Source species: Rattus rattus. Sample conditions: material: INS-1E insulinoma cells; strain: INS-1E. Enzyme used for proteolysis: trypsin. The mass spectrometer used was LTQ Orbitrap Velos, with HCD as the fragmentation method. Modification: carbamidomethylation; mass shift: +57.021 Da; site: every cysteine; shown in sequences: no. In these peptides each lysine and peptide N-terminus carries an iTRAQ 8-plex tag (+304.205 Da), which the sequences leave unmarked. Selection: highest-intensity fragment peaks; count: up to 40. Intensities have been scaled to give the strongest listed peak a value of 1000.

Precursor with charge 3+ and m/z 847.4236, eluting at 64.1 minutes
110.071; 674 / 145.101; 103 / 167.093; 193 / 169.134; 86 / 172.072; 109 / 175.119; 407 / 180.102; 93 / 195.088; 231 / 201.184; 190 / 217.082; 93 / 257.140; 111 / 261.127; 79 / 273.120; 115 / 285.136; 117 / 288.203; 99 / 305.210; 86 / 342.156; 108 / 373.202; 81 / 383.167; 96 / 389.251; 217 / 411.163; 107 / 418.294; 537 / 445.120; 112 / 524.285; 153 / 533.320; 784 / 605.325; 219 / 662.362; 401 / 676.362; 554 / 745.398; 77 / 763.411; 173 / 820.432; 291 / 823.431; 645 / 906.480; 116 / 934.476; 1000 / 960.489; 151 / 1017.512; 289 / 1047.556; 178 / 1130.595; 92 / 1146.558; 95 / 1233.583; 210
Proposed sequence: LDETGNLM[Oxidation]ISEGHFASETIR 0.99
Monoisotopic mass: 2539.2531 Da
Precursor error: -1.6 ppm
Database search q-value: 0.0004
Observed mass: 2539.249 Da
Residues the ladder does not order: M8-I9, S16-E17
Peaks accounted for:
y1+: 175.119
y2+: 288.203
y3+: 389.251
y5+: 605.325
y6+: 676.362
y7+: 823.431
y8+: 960.489
y9+: 1017.512
y10+: 1146.558
y11+: 1233.583
b1+: 418.294
b2+: 533.320
b3+: 662.362
b4+: 763.411
b5+: 820.432
b6+: 934.476
b7+: 1047.556
b4-H2O+: 745.398
b8-CH4SO+: 1130.595
a6+: 906.480
int. GH-CO: 167.093
int. GN: 172.072
int. GH: 195.088
int. SE: 217.082
int. HF-CO: 257.140
int. LM[Oxidation]: 261.127
int. TGN: 273.120
int. HF: 285.136
int. GHF: 342.156
int. SEGH: 411.163
immonium H: 110.071
intact tag: 305.210